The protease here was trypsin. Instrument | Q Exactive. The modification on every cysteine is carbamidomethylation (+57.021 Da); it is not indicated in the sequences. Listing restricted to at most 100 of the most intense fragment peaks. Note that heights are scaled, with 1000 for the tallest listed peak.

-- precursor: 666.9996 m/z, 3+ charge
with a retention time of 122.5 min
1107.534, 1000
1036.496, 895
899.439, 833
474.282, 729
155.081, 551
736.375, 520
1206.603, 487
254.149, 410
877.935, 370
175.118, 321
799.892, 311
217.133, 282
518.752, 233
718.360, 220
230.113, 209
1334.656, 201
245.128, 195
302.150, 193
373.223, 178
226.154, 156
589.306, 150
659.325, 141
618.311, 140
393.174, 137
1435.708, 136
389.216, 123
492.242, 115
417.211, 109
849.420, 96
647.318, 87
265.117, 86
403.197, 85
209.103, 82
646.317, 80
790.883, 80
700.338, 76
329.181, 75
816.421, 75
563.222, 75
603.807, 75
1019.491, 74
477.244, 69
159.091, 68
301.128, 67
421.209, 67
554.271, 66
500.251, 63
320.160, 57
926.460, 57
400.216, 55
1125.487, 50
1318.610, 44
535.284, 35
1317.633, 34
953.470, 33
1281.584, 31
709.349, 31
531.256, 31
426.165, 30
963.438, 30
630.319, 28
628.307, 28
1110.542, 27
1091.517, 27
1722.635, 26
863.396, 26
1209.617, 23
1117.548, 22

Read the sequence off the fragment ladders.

Neutral precursor mass: 1997.977 Da, from m/z 666.9996 at charge 3+.

Starting from water plus a proton (19.018), the y series reads from the C-terminus:
y1 175.118: +156.100 = R
y3 474.282: +299.164 = a gap that fits L/I + W (order open)
y4 589.306: +115.024 = D
y5 736.375: +147.069 = F
y6 899.439: +163.064 = Y
y7 1036.496: +137.057 = H
y8 1107.534: +71.038 = A
y9 1206.603: +99.069 = V
y10 1334.656: +128.053 = Q
y11 1435.708: +101.052 = T
Remainder from the last y ion to MH+: 563.28 = a gap that this step does not resolve

b series, read from the N-terminus, beginning at a proton (1.007):
b2 245.128: +244.121 = a gap that fits F + P, or L/I + M (order open)
b3 302.150: +57.022 = G

From b 302.150, y 1435.708 and the neutral mass: 262.13 = a gap that fits V + Y (order open)

That gives (244.121 Da)G(262.13 Da)TQVAHYFD(299.164 Da)R; these steps do not settle the rest.

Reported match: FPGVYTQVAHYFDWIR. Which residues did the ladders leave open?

The gap of 244.121 is FP, calculated 244.121.
The gap of 262.13 is VY, calculated 262.132.
The gap of 299.164 is WI, calculated 299.163.
Calculated mass 1997.979 Da; observed 1997.977 Da.

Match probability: 99%
Labelled peaks: 155.08 [internal PG], 159.09 [imm W], 175.12 [y1], 209.10 [internal AH], 217.13 [a2], 230.11 [internal TQ], 245.13 [b2], 254.15 [internal PGV], 265.12 [internal YT], 301.13 [internal HY], 302.15 [b3], 320.16 [internal GVY], 329.18 [internal TQV], 393.17 [internal YTQ], 400.22 [internal TQVA], 417.21 [internal PGVY], 421.21 [internal GVYT], 426.17 [internal YFD], 474.28 [y3], 492.24 [internal VYTQ], 518.75 [y7^2], 554.27 [y8^2], 563.22 [internal HYFD], 589.31 [y4], 603.81 [y9^2], 646.32 [internal PGVYTQ], 647.32 [b6-H2O], 659.33 [y10-NH3^2], 709.35 [y11-H2O^2], 718.36 [y11^2], 736.38 [y5], 790.88 [y12-H2O^2], 799.89 [y12^2], 849.42 [y13^2], 877.94 [y14^2], 899.44 [y6], 926.46 [y15^2], 1036.50 [y7], 1107.53 [y8], 1206.60 [y9], 1317.63 [y10-NH3], 1334.66 [y10], 1435.71 [y11]